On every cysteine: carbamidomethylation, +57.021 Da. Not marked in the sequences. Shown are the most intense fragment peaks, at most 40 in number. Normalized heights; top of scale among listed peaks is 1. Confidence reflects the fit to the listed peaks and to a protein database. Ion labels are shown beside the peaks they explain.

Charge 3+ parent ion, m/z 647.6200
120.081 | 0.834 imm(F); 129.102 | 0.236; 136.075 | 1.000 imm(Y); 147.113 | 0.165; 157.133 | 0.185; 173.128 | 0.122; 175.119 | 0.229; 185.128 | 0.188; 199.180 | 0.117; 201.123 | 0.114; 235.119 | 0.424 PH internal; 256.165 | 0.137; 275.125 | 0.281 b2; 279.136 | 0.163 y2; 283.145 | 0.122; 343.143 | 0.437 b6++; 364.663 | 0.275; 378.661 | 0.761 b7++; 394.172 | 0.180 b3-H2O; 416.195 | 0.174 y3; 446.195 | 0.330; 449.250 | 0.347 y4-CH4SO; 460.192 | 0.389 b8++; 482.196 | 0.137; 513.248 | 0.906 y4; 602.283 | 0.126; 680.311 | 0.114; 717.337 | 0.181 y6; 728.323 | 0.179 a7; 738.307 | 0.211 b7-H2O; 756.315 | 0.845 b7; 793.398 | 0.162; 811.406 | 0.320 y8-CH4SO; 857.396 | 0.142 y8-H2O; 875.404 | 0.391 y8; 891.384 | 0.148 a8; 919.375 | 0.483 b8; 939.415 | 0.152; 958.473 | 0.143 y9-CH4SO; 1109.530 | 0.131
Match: HHHTDGAYFGTGFPHM(+15.99)L
Est. probability: 0.99
Other contenders: none close
Monoisotopic mass: 1939.8424 Da; Error: -2.2 ppm; Protein match: Casein kinase II subunit beta (CSNK2B, P67870); Taxon: Homo sapiens

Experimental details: Sampled organism(s): Homo sapiens. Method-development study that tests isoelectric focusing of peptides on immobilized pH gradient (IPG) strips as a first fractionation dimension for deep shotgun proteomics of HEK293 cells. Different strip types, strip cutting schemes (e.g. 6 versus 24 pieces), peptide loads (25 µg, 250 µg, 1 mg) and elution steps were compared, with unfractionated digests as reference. The sample: run type: fraction series; strain: HEK293; material: cells; dose: 250 µg peptide; fraction: 05. The technique used to fragment the peptides was HCD.